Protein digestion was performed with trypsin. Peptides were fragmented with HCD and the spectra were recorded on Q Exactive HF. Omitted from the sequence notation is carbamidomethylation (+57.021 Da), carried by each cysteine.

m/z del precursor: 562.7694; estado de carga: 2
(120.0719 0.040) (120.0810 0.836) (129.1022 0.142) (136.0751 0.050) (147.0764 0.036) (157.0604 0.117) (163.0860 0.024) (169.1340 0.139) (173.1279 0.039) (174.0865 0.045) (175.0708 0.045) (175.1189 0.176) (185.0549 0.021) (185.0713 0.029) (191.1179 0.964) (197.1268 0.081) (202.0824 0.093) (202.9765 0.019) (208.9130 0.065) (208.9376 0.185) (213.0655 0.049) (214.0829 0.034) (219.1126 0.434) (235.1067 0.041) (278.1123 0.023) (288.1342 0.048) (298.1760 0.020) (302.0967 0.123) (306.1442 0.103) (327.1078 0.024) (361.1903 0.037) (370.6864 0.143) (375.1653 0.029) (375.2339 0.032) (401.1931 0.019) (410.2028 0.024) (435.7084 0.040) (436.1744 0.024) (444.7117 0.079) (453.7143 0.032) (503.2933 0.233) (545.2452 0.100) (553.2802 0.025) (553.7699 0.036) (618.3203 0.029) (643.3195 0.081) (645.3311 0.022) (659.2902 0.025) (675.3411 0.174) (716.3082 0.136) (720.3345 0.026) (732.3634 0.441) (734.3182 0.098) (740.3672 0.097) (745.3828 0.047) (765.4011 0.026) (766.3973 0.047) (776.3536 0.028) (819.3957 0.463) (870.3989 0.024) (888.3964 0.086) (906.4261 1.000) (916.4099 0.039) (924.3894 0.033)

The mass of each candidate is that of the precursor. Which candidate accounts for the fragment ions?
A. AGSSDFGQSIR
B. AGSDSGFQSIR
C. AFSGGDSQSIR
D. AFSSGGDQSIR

D

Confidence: very high
Peak assignments: 120.08 = imm F, 147.08 = int. SS-CO, 157.06 = int. SS-H2O, 175.07 = int. SS, 175.12 = y1, 191.12 = a2, 202.08 = int. SGG, 219.11 = b2, 235.11 = int. FS, 288.13 = b3-H2O, 306.14 = b3, 375.17 = b4-H2O, 375.23 = y3, 401.19 = y8-H2O++, 410.20 = y8++, 444.71 = y9-H2O++, 453.71 = y9++, 503.29 = y4, 553.77 = precursor-H2O++, 618.32 = y5, 675.34 = y6, 732.36 = y7, 819.40 = y8, 906.43 = y9